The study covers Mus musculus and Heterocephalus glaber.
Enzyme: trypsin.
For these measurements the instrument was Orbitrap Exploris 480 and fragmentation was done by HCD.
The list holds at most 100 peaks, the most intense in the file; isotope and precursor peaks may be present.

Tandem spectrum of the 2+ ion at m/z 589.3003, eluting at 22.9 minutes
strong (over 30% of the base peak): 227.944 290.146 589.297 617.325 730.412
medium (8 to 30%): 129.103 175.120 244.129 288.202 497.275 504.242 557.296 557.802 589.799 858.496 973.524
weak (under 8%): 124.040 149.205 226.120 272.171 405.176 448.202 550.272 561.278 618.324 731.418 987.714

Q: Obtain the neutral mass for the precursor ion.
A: The m/z less the proton mass (1.00728), all multiplied by 2, is 1176.586 Da.

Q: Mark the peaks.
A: 175.120 y1+; 290.146 y2+; 405.176 y3+; 504.242 y4+; 617.325 y5+; 730.412 y6+; 858.496 y7+; 973.524 y8+; 561.278 b5+; 497.275 b5-CH4SO+; 557.296 prec-CH4SO++; 589.297 prec++; 244.129 int. DK; 557.802 prec-CH4SO++ isotope; 589.799 prec++ isotope; 618.324 y5+ isotope; 731.418 y6+ isotope

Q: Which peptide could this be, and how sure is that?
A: GM[Oxidation]DKLIVDDR
Chance of being right: 0.99

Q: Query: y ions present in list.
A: y1, y2, y3, y4, y5, y6, y7 and y8.

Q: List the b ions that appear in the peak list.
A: b5.